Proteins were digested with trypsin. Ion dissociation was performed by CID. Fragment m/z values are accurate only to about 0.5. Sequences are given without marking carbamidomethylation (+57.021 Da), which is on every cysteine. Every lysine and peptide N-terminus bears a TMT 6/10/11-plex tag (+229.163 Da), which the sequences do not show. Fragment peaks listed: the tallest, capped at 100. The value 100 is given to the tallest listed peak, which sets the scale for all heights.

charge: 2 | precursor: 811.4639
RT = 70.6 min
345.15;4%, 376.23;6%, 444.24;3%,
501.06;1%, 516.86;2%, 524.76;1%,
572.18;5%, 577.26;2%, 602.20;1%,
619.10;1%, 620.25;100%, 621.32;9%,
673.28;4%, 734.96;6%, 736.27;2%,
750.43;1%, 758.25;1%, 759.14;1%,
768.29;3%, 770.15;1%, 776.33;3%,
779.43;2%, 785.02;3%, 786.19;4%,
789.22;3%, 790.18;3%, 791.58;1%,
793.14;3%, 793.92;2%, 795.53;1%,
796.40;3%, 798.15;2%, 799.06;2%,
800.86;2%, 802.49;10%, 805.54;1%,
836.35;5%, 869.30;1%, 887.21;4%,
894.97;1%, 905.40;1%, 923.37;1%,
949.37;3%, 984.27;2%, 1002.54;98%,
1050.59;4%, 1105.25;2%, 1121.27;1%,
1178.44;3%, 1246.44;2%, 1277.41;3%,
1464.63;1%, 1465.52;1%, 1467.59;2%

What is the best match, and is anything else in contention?
DVGATITDPFK
ID confidence: 99%
Could also be: none

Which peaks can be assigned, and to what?
345.15 (b1+), 376.23 (y1+), 444.24 (b2+), 572.18 (b4+), 620.25 (y3+), 621.32 (y3+ isotope), 673.28 (b5+), 768.29 (b6-H2O+), 786.19 (b6+), 802.49 (parent-H2O++), 836.35 (y5+), 887.21 (b7+), 949.37 (y6+), 984.27 (b8-H2O+), 1002.54 (b8+), 1050.59 (y7+), 1178.44 (y9+), 1246.44 (b10+), 1277.41 (y10+)